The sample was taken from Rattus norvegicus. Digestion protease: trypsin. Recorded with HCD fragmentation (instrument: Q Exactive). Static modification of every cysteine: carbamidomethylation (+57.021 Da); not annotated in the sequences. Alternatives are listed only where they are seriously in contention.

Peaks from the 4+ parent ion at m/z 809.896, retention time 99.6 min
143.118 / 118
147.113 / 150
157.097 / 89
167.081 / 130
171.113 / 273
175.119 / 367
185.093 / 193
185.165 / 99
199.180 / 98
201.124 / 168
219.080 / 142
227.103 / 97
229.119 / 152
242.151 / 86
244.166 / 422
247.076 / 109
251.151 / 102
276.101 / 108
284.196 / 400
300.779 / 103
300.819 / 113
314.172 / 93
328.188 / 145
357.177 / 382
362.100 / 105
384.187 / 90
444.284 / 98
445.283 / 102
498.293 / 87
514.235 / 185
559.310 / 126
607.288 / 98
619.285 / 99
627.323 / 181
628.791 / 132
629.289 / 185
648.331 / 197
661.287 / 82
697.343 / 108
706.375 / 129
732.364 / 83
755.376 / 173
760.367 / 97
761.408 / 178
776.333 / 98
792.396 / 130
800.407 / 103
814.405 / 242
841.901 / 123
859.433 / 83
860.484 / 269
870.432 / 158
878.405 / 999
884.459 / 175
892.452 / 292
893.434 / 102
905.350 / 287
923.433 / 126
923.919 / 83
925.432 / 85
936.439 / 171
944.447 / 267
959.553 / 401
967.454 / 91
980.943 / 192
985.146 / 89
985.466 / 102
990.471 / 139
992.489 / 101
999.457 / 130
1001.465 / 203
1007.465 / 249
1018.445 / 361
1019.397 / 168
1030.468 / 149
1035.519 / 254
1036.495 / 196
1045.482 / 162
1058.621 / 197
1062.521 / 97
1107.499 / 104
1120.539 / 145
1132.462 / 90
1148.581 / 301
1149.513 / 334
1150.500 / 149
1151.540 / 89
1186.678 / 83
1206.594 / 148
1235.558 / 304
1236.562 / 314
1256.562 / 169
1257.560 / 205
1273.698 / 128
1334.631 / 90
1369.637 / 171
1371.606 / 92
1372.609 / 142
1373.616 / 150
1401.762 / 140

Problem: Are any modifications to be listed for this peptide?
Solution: Modifications to report: none.

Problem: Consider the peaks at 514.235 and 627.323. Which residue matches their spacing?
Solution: The gap comes to 113.088. The residue that fits is leucine or isoleucine (L/I), residue mass 113.084.

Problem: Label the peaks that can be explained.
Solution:
157.097: a_2
167.081: b_2-H2O
175.119: y_1
185.093: b_2
514.235: y_4
607.288: b_6
627.323: y_5
755.376: y_6
841.901: y_14++
892.452: y_7
923.433: y_15++
936.439: b_9
980.943: y_16++
985.146: y_25+++
1035.519: b_10
1036.495: y_17-NH3++
1148.581: b_11
1206.594: y_20-H2O++

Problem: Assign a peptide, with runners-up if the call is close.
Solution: PSVGEHTVEVLKDYGFSQEEIHQLHSDR
Est. probability: 99%
Next best: nothing close

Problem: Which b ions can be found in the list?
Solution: b2, b6, b9, b10 and b11.

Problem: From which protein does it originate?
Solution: Alpha-methylacyl-CoA racemase (Amacr, P70473), residues 344 to 371.

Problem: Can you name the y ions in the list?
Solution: y1, y4, y5, y6, y7, y14, y15, y16 and y25.

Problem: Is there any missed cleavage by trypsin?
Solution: Cleavage was missed after K12, for a total of 1.